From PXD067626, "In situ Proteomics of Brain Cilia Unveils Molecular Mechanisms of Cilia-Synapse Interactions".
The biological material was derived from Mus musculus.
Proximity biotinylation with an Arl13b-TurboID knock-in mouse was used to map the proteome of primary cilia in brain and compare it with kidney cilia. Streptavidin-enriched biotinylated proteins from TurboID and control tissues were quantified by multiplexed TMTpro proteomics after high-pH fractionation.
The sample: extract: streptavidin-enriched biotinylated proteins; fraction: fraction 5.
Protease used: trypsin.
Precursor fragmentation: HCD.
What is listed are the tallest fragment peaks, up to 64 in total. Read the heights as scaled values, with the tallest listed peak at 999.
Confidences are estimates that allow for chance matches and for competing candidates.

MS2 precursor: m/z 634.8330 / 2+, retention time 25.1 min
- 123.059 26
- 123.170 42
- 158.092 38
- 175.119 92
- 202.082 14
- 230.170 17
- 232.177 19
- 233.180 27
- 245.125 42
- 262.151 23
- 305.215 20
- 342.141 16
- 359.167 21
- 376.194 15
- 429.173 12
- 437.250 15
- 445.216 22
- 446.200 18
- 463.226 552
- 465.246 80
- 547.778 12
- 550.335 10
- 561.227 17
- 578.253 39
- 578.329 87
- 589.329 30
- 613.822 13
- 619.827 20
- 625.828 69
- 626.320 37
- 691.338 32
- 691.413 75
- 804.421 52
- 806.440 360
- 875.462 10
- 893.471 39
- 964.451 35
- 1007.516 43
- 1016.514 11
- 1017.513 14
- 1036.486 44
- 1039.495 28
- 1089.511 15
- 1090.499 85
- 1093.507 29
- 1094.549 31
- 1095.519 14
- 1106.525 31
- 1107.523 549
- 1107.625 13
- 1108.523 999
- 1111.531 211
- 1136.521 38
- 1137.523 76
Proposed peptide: [+304.2071]-C[+57.0215]LLDSNSR 0.99
Formula: C45[13C]7H90N14[15N]2O18S
Calculated monoisotopic mass: 1267.6515 Da
Explained intensity: 43%
Cleavages seen: 7 of 7
Observed mass: 1267.651 Da
Order taken from the database: none
Interpreted peaks:
y1-NH3: 158.092
y1: 175.119
int(SN): 202.082
y2-NH3: 245.125
y2: 262.151
whole tag: 305.215
y3-NH3: 359.167
y3: 376.194
a1: 437.250
y4-H2O: 445.216
y4-NH3: 446.200
y4: 463.226
b1: 465.246
a2: 550.335
y5-NH3: 561.227
y5: 578.253
b2: 578.329
p-H2O++: 625.828
p-NH3++: 626.320
y6: 691.338
b3: 691.413
y7: 804.421
b4: 806.440
b5-H2O: 875.462
b5: 893.471
b6: 1007.516
b7: 1094.549